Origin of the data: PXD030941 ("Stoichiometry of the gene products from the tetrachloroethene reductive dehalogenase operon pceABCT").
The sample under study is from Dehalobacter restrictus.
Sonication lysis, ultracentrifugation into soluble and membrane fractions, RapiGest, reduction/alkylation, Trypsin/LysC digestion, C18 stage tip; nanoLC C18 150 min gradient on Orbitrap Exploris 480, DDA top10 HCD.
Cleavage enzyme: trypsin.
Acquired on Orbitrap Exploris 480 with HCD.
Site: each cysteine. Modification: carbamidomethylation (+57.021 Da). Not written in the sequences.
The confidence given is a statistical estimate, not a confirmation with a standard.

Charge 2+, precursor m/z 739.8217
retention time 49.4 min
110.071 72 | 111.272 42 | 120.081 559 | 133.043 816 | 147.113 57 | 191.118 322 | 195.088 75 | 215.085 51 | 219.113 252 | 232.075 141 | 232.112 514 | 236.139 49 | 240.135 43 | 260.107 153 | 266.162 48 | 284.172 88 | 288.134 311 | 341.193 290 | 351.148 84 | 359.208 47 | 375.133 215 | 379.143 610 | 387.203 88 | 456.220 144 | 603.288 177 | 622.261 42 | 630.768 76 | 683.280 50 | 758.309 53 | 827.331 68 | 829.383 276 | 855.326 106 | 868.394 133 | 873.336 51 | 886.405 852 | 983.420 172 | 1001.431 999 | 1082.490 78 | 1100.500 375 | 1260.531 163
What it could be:
#1 FACVDGPEFDGHK | near certain, 99%
Mods: only the fixed ones
Chemical formula: C65H91N17O21S
Theoretical neutral mass: 1477.6296 Da
Precursor error: -0.5 ppm
Explained intensity: 90%
Bonds covered: 10 of 12
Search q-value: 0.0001
From protein: Sulfide/dihydroorotate dehydrogenase-like FAD/NAD-binding protein (GQ588_06905, A0A857DI46)
Protein positions: 235-247
Neutral mass: 1477.629 Da
Order not shown by the fragments: F1-A2, P7-E8
Ion assignments: y1 147.113, y2 284.172, y3 341.193, y4 456.220, y5 603.288, y7 829.383, y8 886.405, y9 1001.431, y10 1100.500, y11 1260.531, y11++ 630.768, b2 219.113, b3 379.143, y2-H2O 266.162, y8-H2O 868.394, y9-H2O 983.420, y10-H2O 1082.490, y11-NH3++ 622.261, a2 191.118, a3 351.148, int GH 195.088, int AC 232.075, int CV-CO 232.112, int CV 260.107, int CVD 375.133, int PEFDGH 683.280, immonium H 110.071, immonium F 120.081, immonium C(cam) 133.043